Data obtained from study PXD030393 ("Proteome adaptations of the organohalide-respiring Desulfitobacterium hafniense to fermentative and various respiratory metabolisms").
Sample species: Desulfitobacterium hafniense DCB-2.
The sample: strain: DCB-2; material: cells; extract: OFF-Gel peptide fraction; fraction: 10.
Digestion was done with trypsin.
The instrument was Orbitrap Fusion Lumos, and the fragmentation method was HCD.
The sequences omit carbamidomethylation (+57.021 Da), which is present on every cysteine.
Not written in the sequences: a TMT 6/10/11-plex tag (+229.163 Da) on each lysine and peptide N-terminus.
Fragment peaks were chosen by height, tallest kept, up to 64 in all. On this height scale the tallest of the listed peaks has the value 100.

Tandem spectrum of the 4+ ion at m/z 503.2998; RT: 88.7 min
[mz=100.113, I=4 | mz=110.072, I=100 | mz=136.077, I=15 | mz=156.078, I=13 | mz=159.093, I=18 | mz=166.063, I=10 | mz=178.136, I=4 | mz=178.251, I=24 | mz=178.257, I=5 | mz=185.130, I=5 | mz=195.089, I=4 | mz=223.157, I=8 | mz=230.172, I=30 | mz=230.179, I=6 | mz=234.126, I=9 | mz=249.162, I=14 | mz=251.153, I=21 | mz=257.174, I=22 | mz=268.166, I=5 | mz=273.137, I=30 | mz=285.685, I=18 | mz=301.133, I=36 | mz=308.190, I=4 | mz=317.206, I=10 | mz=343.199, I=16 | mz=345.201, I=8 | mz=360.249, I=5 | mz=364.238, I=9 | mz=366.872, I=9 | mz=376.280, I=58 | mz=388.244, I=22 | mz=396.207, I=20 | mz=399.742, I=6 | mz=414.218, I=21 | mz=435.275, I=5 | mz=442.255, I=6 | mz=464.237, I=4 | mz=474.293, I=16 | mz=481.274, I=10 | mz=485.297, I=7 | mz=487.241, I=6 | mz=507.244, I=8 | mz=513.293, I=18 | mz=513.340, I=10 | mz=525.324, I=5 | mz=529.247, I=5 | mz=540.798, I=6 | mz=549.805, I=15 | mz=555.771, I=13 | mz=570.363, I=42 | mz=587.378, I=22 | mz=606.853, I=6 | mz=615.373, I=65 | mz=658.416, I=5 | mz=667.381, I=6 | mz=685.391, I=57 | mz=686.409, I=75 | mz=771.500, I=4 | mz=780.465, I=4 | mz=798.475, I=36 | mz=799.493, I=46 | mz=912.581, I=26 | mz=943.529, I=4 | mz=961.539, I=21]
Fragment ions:
Imm-H 110.072
Imm-Y 136.077
internal-IA 185.130
internal-GH 195.089
internal-LH-CO 223.157
whole tag 230.172
internal-LH 251.153
y2++ 257.174
internal-HY-CO 273.137
y3++ 285.685
internal-HY 301.133
b1 317.206
y4++ 343.199
a2 360.249
internal-LLH 364.238
y7+++ 366.872
y1 376.280
b2 388.244
y5++ 399.742
internal-LHY 414.218
internal-ALLH 435.275
a3 474.293
y6++ 481.274
y2 513.340
b8++ 525.324
internal-HYLD 529.247
y7-H2O++ 540.798
y7++ 549.805
y3 570.363
a4 587.378
b9++ 606.853
b4 615.373
a5 658.416
y4-H2O 667.381
y4 685.391
b5 686.409
a6 771.500
y5-H2O 780.465
y5 798.475
b6 799.493
b7 912.581
y6-H2O 943.529
y6 961.539
Peptide: SANIALLHYLDGHK
Reliability: 99%
Mass error: +11.8 ppm
Backbone bonds with an ion: 12 of 13
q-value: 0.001
Taxon: Desulfitobacterium hafniense
Observed mass: 2009.170 Da